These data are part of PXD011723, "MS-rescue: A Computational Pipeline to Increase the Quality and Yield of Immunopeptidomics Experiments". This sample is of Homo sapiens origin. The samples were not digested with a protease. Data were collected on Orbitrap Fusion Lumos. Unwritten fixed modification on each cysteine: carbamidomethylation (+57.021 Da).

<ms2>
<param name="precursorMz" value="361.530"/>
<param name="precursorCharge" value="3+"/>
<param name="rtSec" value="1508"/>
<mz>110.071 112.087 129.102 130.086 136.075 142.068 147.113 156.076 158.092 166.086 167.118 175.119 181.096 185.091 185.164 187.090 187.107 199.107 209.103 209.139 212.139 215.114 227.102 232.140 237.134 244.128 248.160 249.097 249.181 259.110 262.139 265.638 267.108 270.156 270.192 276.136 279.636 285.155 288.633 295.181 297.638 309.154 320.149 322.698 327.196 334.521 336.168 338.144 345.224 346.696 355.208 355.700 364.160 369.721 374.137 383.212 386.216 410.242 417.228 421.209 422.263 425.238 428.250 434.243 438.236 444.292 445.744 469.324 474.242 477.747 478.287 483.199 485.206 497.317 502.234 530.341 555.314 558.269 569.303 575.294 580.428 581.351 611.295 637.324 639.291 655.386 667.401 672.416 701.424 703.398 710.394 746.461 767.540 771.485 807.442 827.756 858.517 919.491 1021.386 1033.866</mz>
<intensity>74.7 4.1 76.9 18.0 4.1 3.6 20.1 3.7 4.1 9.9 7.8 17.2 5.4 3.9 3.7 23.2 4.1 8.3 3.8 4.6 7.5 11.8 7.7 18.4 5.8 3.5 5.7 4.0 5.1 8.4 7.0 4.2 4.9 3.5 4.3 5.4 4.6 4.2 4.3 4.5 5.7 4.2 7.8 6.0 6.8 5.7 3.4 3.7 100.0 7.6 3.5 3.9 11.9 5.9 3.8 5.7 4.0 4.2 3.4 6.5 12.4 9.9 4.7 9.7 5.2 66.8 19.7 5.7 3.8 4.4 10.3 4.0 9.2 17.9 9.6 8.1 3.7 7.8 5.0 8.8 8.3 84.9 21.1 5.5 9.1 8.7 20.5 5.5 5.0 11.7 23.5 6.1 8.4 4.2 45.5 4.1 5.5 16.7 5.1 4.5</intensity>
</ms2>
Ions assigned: 175.119 -> y1; 232.140 -> y2; 345.224 -> y3; 444.292 -> y4; 581.351 -> y5; 710.394 -> y6; 355.700 -> y6²⁺; 807.442 -> y7; 477.747 -> y8²⁺; 276.136 -> b2; 502.234 -> b4; 639.291 -> b5; 320.149 -> b5²⁺; 158.092 -> y1-NH3; 215.114 -> y2-NH3; 346.696 -> y6-H2O²⁺; 445.744 -> y8-CH4SO²⁺; 212.139 -> b2-CH4SO; 259.110 -> b2-NH3; 438.236 -> b4-CH4SO; 485.206 -> b4-NH3; 575.294 -> b5-CH4SO; 611.295 -> a5; 199.107 -> internal-PE-CO; 209.139 -> internal-HV-CO; 227.102 -> internal-PE; 237.134 -> internal-HV; 249.097 -> internal-EH-H2O; 267.108 -> internal-EH; 364.160 -> internal-PEH; 374.137 -> internal-M[+15.9949]PE; 110.071 -> imm. H; 112.087 -> imm. R-NH3
Peptide: KM[+15.9949]PEHVLGR (99%)
Share of listed intensity explained: 54%
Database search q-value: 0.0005
Taxon: Homo sapiens
Precursor neutral mass: 1081.568 Da
Residues the ladder does not order: none